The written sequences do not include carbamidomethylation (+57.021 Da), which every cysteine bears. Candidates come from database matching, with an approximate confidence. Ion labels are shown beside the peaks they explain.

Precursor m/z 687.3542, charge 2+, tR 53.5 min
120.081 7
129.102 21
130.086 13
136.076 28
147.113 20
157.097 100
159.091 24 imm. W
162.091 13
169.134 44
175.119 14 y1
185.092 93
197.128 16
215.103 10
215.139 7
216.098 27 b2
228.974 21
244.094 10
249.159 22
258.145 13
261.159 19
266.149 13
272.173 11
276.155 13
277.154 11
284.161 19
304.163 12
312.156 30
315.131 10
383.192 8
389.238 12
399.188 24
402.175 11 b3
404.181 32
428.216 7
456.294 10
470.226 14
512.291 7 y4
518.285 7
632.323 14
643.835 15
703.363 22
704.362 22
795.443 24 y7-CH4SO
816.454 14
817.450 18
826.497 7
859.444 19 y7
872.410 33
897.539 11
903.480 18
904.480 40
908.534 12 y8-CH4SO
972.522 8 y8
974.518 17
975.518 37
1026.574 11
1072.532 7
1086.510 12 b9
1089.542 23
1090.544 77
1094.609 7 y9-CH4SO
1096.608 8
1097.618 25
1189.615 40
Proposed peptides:
1) TNWLSM(+15.99)LSHLR - good
Precursor error: +1.2 ppm | Matched intensity: 13% | Bonds covered: 6 of 10 | Order taken from the database: T1-N2, S5-L7, S8-H9

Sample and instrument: Sample details: organism: Metallosphaera javensis; material: whole cells; treatment: none (host monoculture). The peptides come from proteins digested with trypsin. Spectra were acquired by HCD fragmentation; the instrument was Orbitrap Exploris 480.